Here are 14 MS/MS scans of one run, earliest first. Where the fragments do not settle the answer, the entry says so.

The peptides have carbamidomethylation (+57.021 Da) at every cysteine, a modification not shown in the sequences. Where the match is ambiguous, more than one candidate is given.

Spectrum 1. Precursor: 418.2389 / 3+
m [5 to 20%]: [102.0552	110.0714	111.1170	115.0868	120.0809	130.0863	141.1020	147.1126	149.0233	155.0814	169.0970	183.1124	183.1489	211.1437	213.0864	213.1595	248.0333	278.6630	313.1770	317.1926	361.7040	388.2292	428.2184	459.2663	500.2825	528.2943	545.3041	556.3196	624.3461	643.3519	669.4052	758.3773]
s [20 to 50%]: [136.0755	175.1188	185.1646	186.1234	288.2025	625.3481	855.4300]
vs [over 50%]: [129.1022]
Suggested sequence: VLGKPDSPAAAAR
Confidence: 99%
Annotated peaks:
| m/z | ion |
|---|---|
| 185.1646 | a2 |
| 855.4300 | y9 |
| 175.1188 | y1 |
| 388.2292 | y4 |
| 459.2663 | y5 |
| 643.3519 | y7 |
| 556.3196 | y6 |
| 313.1770 | y7-H2O 2+ |
| 428.2184 | y9 2+ |
| 213.1595 | b2 |
| 758.3773 | y8 |
| 278.6630 | y6 2+ |
| 317.1926 | y3 |

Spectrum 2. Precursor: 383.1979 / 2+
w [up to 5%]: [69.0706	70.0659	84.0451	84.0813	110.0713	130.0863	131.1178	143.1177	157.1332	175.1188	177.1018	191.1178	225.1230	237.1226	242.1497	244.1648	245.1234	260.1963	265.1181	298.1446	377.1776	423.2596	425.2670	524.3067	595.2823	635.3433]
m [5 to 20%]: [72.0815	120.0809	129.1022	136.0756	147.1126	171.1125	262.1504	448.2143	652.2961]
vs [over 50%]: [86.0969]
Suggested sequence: LGFADSR
Confidence: 99%
Annotated peaks:
| m/z | ion |
|---|---|
| 86.0969 | Imm-L/I |
| 262.1504 | y2 |
| 120.0809 | Imm-F |
| 448.2143 | y4 |
| 171.1125 | b2 |
| 595.2823 | y5 |
| 143.1177 | a2 |
| 175.1188 | y1 |
| 377.1776 | y3 |
| 245.1234 | y2-NH3 |
| 298.1446 | y5 2+ |

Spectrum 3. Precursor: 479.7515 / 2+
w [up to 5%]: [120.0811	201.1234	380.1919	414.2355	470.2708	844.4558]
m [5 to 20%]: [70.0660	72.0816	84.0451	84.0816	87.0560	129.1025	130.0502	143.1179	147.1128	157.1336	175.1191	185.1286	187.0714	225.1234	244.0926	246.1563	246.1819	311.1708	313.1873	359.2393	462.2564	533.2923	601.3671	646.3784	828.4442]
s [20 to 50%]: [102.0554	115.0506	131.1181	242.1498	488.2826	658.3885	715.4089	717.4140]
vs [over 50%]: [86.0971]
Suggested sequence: GGEGGLELAR
Confidence: 99%
Annotated peaks:
| m/z | ion |
|---|---|
| 86.0971 | Imm-L/I |
| 715.4089 | y7 |
| 102.0554 | Imm-E |
| 115.0506 | b2 |
| 488.2826 | y4 |
| 658.3885 | y6 |
| 359.2393 | y3 |
| 175.1191 | y1 |
| 187.0714 | internal-GE |
| 246.1563 | y2 |
| 87.0560 | a2 |
| 601.3671 | y5 |
| 185.1286 | internal-LA |
| 244.0926 | b3 |
| 84.0451 | Imm-E-H2O |
| 157.1336 | internal-LA-CO |
| 470.2708 | y4-H2O |
| 844.4558 | y8 |

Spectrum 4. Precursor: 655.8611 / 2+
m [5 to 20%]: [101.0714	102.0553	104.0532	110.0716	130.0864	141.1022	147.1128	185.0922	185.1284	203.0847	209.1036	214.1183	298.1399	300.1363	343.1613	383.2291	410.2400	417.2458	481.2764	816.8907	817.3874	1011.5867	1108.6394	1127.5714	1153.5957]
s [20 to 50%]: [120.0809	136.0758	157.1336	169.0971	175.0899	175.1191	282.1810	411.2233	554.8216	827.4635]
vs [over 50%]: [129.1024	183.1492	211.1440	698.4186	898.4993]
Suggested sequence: MAPLAEPAIQAAK
Confidence: 99%
Annotated peaks:
| m/z | ion |
|---|---|
| 129.1024 | y1-H2O |
| 698.4186 | y7 |
| 898.4993 | y9 |
| 282.1810 | internal-APL |
| 554.8216 | y11 2+ |
| 411.2233 | internal-PLAE |
| 827.4635 | y8 |
| 175.0899 | a2 |
| 147.1128 | y1 |
| 1011.5867 | y10 |
| 298.1399 | internal-AEP |
| 417.2458 | y4 |
| 203.0847 | b2 |
| 130.0864 | y1-NH3 |
| 300.1363 | b3 |
| 410.2400 | internal-PAIQ |
| 104.0532 | Imm-M |
| 1108.6394 | y11 |
| 102.0553 | Imm-E |
| 481.2764 | internal-PAIQA |
| 101.0714 | Imm-Q |

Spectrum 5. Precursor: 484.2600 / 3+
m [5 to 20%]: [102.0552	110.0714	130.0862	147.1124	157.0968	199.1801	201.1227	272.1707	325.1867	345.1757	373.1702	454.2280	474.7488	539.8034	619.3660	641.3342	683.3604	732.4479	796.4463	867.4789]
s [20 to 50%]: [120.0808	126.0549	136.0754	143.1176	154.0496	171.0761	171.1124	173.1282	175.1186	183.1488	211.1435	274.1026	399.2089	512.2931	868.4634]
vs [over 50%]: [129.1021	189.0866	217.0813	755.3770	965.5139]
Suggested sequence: SEGVIPLNELSHR
Confidence: 99%
Annotated peaks:
| m/z | ion |
|---|---|
| 189.0866 | a2 |
| 965.5139 | y8 |
| 755.3770 | y6 |
| 217.0813 | b2 |
| 129.1021 | internal-GV-CO |
| 183.1488 | internal-IP-CO |
| 175.1186 | y1 |
| 274.1026 | b3 |
| 868.4634 | y7 |
| 399.2089 | y3 |
| 512.2931 | y4 |
| 211.1435 | internal-IP |
| 173.1282 | internal-LS-CO |
| 641.3342 | y5 |
| 110.0714 | Imm-H |
| 539.8034 | y9 2+ |
| 102.0552 | Imm-E |
| 325.1867 | internal-PLN |
| 345.1757 | a4 |
| 474.7488 | y8-NH3 2+ |
| 157.0968 | internal-GV |
| 373.1702 | b4 |
| 201.1227 | internal-LS |
| 454.2280 | internal-PLNE |

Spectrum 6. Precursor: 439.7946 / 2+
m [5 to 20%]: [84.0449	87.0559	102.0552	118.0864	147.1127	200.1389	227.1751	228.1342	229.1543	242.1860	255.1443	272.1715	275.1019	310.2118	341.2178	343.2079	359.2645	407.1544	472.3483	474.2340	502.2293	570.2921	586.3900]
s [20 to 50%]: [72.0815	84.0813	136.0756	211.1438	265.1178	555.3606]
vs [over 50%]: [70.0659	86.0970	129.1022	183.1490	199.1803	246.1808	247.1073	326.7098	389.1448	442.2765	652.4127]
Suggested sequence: LIPLVAPR
Confidence: 99%
Annotated peaks:
| m/z | ion |
|---|---|
| 442.2765 | y4 |
| 86.0970 | Imm-L/I |
| 326.7098 | y6 2+ |
| 70.0659 | Imm-P |
| 183.1490 | internal-IP-CO |
| 199.1803 | a2 |
| 652.4127 | y6 |
| 211.1438 | internal-IP |
| 555.3606 | y5 |
| 72.0815 | Imm-V |
| 343.2079 | y3 |
| 227.1751 | b2 |
| 310.2118 | internal-PLV |
| 255.1443 | y2-NH3 |
| 272.1715 | y2 |
Probably mixed in: EYNLIKV, 2+, precursor 439.75. Ions: y1 118.0864, y2 246.1808, y3 359.2645, b3 407.1544, y4 472.3483, y5 586.3900

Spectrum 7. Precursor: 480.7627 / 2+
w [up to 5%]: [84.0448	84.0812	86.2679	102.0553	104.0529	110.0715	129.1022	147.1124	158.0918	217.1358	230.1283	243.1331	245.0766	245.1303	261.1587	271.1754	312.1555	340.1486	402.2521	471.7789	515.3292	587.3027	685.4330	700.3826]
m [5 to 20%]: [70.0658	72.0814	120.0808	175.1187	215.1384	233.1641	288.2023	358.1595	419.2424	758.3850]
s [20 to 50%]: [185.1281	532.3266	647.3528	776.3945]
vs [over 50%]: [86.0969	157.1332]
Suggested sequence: ALEDLMIR
Confidence: 50%
Competing matches: ALEDLMLR 50%
Leucine and isoleucine cannot be told apart here.
Annotated peaks for the leading candidate:
| m/z | ion |
|---|---|
| 157.1332 | a2 |
| 86.0969 | Imm-L/I |
| 776.3945 | y6 |
| 185.1281 | b2 |
| 647.3528 | y5 |
| 532.3266 | y4 |
| 175.1187 | y1 |
| 419.2424 | y3 |
| 288.2023 | y2 |
| 758.3850 | y6-H2O |
| 358.1595 | internal-LED |
| 215.1384 | internal-LE-CO |
| 102.0553 | Imm-E |
| 271.1754 | y2-NH3 |
| 243.1331 | internal-LE |
| 84.0448 | Imm-E-H2O |
| 340.1486 | internal-LED-H2O |
| 245.1303 | internal-LM |
| 104.0529 | Imm-M |
| 245.0766 | internal-ED |
| 158.0918 | y1-NH3 |
| 217.1358 | internal-LM-CO |

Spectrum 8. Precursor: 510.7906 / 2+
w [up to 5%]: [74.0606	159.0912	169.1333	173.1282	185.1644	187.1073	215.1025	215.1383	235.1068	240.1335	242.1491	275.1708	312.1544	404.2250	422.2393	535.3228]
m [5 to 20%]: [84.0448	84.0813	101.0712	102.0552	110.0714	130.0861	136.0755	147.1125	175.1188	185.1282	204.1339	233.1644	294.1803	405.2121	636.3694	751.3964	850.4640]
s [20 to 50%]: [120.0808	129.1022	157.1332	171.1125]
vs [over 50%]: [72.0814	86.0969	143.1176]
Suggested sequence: GLVDTLQFK
Confidence: 99%
Annotated peaks:
| m/z | ion |
|---|---|
| 86.0969 | Imm-L/I |
| 143.1176 | a2 |
| 72.0814 | Imm-V |
| 120.0808 | Imm-F |
| 171.1125 | b2 |
| 129.1022 | y1-H2O |
| 751.3964 | y6 |
| 84.0813 | Imm-K-NH3 |
| 850.4640 | y7 |
| 636.3694 | y5 |
| 147.1125 | y1 |
| 294.1803 | y2 |
| 130.0861 | y1-NH3 |
| 84.0448 | Imm-Q-NH3 |
| 101.0712 | Imm-Q |
| 405.2121 | y3-NH3 |
| 242.1491 | internal-LQ |
| 422.2393 | y3 |
| 215.1025 | internal-VD |
| 404.2250 | y3-H2O |
| 187.1073 | internal-VD-CO |
| 215.1383 | internal-TL |
| 535.3228 | y4 |
| 74.0606 | Imm-T |

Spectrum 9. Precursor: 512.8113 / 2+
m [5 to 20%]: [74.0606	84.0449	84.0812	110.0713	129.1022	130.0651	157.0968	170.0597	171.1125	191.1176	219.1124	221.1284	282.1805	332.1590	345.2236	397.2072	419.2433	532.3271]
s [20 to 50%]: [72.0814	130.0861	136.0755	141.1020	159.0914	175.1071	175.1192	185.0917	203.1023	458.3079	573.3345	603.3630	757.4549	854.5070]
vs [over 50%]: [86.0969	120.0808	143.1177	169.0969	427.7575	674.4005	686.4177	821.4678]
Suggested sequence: GLPALDLVAR
Confidence: 99%
Annotated peaks:
| m/z | ion |
|---|---|
| 86.0969 | Imm-L/I |
| 427.7575 | y8 2+ |
| 686.4177 | y6 |
| 143.1177 | a2 |
| 757.4549 | y7 |
| 573.3345 | y5 |
| 175.1192 | y1 |
| 72.0814 | Imm-V |
| 854.5070 | y8 |
| 458.3079 | y4 |
| 171.1125 | b2 |
| 419.2433 | y8-NH3 2+ |
| 282.1805 | internal-LPA |
| 397.2072 | internal-PALD |
| 345.2236 | y3 |
Probably mixed in: TTFAALMIR, 2+, precursor 512.29. Ions: b2 203.1023, y4 532.3271, y5 603.3630, y6 674.4005, y7 821.4678

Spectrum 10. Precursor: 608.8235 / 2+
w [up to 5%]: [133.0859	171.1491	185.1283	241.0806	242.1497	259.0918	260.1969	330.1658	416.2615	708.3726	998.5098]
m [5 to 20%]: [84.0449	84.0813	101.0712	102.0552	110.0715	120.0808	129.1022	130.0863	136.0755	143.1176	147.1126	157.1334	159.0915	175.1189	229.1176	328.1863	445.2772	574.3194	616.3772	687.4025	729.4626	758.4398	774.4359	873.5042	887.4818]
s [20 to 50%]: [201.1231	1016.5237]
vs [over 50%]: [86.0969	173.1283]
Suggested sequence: TVEEAIENALK
Confidence: 99%
Annotated peaks:
| m/z | ion |
|---|---|
| 173.1283 | a2 |
| 86.0969 | Imm-L/I |
| 201.1231 | b2 |
| 1016.5237 | y9 |
| 129.1022 | y1-H2O |
| 574.3194 | y5 |
| 229.1176 | internal-VE |
| 758.4398 | y7 |
| 84.0813 | Imm-K-NH3 |
| 887.4818 | y8 |
| 147.1126 | y1 |
| 687.4025 | y6 |
| 445.2772 | y4 |
| 157.1334 | internal-AI-CO |
| 84.0449 | Imm-E-H2O |
| 102.0552 | Imm-E |
| 130.0863 | y1-NH3 |
| 259.0918 | internal-EE |
| 998.5098 | y9-H2O |
| 185.1283 | internal-AI |
| 260.1969 | y2 |
| 330.1658 | b3 |
| 241.0806 | internal-EE-H2O |

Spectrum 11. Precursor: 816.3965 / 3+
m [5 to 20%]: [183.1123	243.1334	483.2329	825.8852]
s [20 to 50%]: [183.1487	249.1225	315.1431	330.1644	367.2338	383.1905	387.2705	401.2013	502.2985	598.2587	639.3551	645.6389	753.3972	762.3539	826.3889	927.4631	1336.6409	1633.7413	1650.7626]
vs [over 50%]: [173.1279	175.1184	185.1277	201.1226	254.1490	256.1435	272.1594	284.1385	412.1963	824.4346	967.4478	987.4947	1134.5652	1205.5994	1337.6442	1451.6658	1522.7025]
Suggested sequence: AISLEPWQADMAFYANHDLVR
Confidence: 99%
Annotated peaks:
| m/z | ion |
|---|---|
| 201.1226 | internal-IS |
| 173.1279 | internal-IS-CO |
| 987.4947 | y8 |
| 185.1277 | b2 |
| 284.1385 | internal-PW |
| 412.1963 | internal-PWQ |
| 254.1490 | b3-H2O |
| 1134.5652 | y9 |
| 272.1594 | b3 |
| 256.1435 | internal-PW-CO |
| 1522.7025 | y13 |
| 824.4346 | y7 |
| 1205.5994 | y10 |
| 967.4478 | y16 2+ |
| 175.1184 | y1 |
| 1451.6658 | y12 |
| 1337.6442 | y11 isotope |
| 1336.6409 | y11 |
| 598.2587 | internal-PWQAD |
| 753.3972 | y6 |
| 1650.7626 | y14 |
| 387.2705 | y3 |
| 367.2338 | b4-H2O |
| 330.1644 | internal-SLE |
| 639.3551 | y5 |
| 826.3889 | y14 2+ isotope |
| 502.2985 | y4 |
| 1633.7413 | y14-NH3 |
| 315.1431 | internal-WQ |
| 483.2329 | internal-PWQA |
| 183.1123 | internal-IS-H2O |
| 825.8852 | y14 2+ |
| 243.1334 | internal-LE |

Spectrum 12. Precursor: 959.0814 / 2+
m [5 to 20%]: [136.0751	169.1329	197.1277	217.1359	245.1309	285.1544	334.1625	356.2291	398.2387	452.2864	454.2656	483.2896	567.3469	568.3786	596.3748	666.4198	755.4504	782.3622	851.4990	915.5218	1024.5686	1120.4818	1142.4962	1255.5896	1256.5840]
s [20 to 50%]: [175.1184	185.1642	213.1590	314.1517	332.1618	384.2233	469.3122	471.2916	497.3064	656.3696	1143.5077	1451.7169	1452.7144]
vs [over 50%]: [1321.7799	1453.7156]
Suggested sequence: VLGGGLVPGSLVLVGGAPGIGK
Confidence: 90%
Annotated peaks:
| m/z | ion |
|---|---|
| 1321.7799 | y15 |
| 497.3064 | b6 |
| 384.2233 | b5 |
| 469.3122 | a6 |
| 471.2916 | y5 |
| 656.3696 | y8 |
| 185.1642 | a2 |
| 213.1590 | b2 |
| 285.1544 | internal-LGGG |
| 356.2291 | y4-H2O |
| 851.4990 | y10-NH3 |
| 568.3786 | a7 |
| 596.3748 | b7 |
| 567.3469 | internal-PGSLVL |
| 454.2656 | y5-NH3 |

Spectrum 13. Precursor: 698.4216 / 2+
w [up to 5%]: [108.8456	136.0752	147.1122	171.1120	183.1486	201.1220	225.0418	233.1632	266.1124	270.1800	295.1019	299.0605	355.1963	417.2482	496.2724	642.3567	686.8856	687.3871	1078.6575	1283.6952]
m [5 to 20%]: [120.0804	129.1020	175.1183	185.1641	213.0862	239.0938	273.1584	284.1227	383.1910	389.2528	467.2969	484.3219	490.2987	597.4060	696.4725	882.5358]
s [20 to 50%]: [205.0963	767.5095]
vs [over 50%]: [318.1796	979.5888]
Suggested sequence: FGLVPDAVIPLVR
Confidence: 99%
Annotated peaks:
| m/z | ion |
|---|---|
| 979.5888 | y9 |
| 318.1796 | b3 |
| 767.5095 | y7 |
| 205.0963 | b2 |
| 120.0804 | Imm-F |
| 484.3219 | y4 |
| 389.2528 | a4 |
| 597.4060 | y5 |
| 490.2987 | y9 2+ |
| 383.1910 | internal-VPDA |
| 175.1183 | y1 |
| 882.5358 | y8 |
| 284.1227 | internal-PDA |
| 213.0862 | internal-PD |
| 696.4725 | y6 |
| 467.2969 | y4-NH3 |
| 496.2724 | internal-PDAVI |
| 1078.6575 | y10 |
| 417.2482 | b4 |
| 270.1800 | internal-GLV |
| 171.1120 | internal-GL |

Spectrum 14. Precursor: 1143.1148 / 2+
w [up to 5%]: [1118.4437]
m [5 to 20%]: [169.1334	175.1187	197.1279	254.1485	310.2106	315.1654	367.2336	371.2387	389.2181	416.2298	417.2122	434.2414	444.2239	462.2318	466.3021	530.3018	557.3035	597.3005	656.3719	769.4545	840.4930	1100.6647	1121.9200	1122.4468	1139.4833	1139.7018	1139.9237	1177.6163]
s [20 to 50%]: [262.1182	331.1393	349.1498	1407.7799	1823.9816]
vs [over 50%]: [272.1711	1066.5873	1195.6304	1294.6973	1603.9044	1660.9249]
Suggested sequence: FNSLYGPVLVEPEALVGEVPR
Confidence: 99%
Annotated peaks:
| m/z | ion |
|---|---|
| 1066.5873 | y10 |
| 1660.9249 | y16 |
| 1195.6304 | y11 |
| 1294.6973 | y12 |
| 1603.9044 | y15 |
| 272.1711 | y2 |
| 1407.7799 | y13 |
| 331.1393 | b3-H2O |
| 1823.9816 | y17 |
| 349.1498 | b3 |
| 262.1182 | b2 |
| 557.3035 | y5 |
| 417.2122 | internal-YGPV |
| 840.4930 | y8 |
| 444.2239 | b4-H2O |
| 371.2387 | y3 |
| 169.1334 | internal-PV-CO |
| 175.1187 | y1 |
| 315.1654 | internal-NSL |
| 656.3719 | y6 |
| 310.2106 | internal-PVL |
| 367.2336 | internal-GPVL |
| 1177.6163 | y11-H2O |
| 254.1485 | internal-GPV |
| 197.1279 | internal-PV |
| 434.2414 | a4 |
| 769.4545 | y7 |
| 462.2318 | b4 |

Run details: Organism of origin: Moorella thermoacetica ATCC 39073. Sample details: strain: ATCC 39073; material: spores; treatment: sporulation at 55 °C; medium: meat liver agar; extract: total spore protein extract. enzyme=trypsin. Setup: Exactive Plus, HCD.